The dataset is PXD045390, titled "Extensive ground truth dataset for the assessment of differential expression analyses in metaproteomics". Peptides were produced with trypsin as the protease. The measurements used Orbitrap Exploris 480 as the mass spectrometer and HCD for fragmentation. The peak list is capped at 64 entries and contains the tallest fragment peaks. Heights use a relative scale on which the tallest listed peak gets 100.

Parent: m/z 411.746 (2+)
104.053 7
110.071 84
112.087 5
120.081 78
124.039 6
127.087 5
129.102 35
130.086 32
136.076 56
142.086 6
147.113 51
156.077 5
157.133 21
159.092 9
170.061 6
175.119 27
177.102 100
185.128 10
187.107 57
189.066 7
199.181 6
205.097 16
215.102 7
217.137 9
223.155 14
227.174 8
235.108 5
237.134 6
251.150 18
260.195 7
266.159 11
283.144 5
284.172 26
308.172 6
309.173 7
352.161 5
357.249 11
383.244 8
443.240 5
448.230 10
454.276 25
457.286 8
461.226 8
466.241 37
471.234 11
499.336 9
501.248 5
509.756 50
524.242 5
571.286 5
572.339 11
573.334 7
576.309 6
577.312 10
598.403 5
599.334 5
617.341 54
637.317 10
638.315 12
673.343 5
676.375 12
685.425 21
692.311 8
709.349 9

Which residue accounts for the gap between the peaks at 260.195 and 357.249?
The residue matching the gap of 97.054 is proline (P), residue mass 97.053.

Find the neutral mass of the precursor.
821.477 Da, found by subtracting 1.00728 from the m/z and multiplying the difference by 2.

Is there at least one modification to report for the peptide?
No.

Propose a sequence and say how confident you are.
HLNTPIK
Match probability: 95%

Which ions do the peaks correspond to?
immonium H = 110.071, y1-H2O = 129.102, y1-NH3 = 130.086, y1 = 147.113, a2 = 223.155, b2 = 251.150, y2 = 260.195, y3 = 357.249, b4-H2O = 448.230, b4 = 466.241, y5 = 572.339, b6 = 676.375, y6 = 685.425

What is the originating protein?
Large ribosomal subunit protein bL9 (rplI, Q1MJ13, Rhizobium johnstonii), residues 115 to 121; number of other genes with the same peptide: 1.

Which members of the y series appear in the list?
y1, y2, y3, y5 and y6.

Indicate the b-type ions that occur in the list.
b2, b4 and b6.

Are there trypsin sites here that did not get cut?
It has none.